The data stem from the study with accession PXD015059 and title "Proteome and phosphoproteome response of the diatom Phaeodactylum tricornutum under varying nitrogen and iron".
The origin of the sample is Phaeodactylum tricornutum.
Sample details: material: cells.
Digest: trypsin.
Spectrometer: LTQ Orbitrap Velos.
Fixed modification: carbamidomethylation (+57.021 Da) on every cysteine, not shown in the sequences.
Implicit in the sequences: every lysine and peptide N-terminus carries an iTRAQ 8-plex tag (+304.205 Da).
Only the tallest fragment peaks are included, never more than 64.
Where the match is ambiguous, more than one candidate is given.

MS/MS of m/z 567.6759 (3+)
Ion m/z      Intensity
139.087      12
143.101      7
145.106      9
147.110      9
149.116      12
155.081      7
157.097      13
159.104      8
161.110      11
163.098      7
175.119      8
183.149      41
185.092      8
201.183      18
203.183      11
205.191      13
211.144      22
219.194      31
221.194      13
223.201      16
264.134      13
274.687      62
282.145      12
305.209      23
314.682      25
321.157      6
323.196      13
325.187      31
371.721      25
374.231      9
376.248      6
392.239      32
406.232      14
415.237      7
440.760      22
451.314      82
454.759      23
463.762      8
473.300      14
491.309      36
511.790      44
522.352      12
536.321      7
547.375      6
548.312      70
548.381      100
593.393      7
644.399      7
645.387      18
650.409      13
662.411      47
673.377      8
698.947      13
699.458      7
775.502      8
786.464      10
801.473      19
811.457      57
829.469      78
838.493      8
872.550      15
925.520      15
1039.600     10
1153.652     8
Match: SVGPPSPINPK
Reliability: 99%
Lower-ranked matches: none in contention
Share of listed intensity explained: 58%
Bonds covered: 8 of 10
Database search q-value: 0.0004
Species: Phaeodactylum tricornutum
Observed mass: 1700.006 Da
Residues the ladder does not order: G3-P4, P5-S6
Ion assignments: {"548.381": "y2", "451.314": "y1", "829.469": "b6", "274.687": "y2²⁺", "811.457": "b6-H2O", "662.411": "y3", "183.149": "int(PI-CO)", "491.309": "b2", "392.239": "b1", "325.187": "int(PIN)", "305.209": "tag ion", "211.144": "int(PI)", "801.473": "a6", "645.387": "b4", "872.550": "y5", "473.300": "b2-H2O", "264.134": "int(PPS-H2O)", "157.097": "int(VG)", "323.196": "y3-NH3²⁺", "282.145": "int(PPS)", "1039.600": "b8", "1153.652": "b9", "775.502": "y4", "185.092": "int(PS)", "155.081": "int(GP)", "644.399": "y3-H2O"}